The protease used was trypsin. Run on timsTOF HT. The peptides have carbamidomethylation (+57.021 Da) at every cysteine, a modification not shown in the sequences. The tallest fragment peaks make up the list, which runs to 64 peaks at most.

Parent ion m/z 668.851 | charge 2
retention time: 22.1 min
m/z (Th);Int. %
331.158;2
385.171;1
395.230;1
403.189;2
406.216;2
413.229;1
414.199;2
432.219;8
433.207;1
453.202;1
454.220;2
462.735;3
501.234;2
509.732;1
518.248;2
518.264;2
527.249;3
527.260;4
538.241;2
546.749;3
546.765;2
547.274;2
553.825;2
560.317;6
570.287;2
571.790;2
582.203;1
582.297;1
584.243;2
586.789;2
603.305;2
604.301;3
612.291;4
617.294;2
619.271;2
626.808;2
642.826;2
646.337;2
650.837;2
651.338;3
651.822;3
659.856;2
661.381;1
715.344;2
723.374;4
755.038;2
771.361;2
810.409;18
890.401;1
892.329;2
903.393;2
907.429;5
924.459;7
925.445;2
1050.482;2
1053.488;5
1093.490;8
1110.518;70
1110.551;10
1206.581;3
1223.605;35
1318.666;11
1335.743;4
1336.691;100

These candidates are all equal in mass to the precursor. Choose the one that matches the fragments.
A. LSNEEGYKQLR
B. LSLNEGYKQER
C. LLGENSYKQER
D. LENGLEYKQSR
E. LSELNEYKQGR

LLGENSYKQER, choice C. The counts of b and y ions that match are 1 for A, 4 for B, 10 for C, 3 for D and 1 for E.

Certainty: 99%
Assigned peaks:
y3 +QER	432.219
y4 +K	560.317
y5 +Y	723.374
y6 +S	810.409
y7 +N	924.459
y7++	462.735
y8 +E	1053.488
y8++	527.249
y9 +G	1110.518
y10 +L	1223.605
y7-NH3	907.429
y7-NH3++	454.220
y8-H2O++	518.248
y9-NH3	1093.490
y9-H2O++	546.765
y10-NH3	1206.581
y10-H2O++	603.305
b4-H2O	395.230
prec	1336.691
int. LGEN	414.199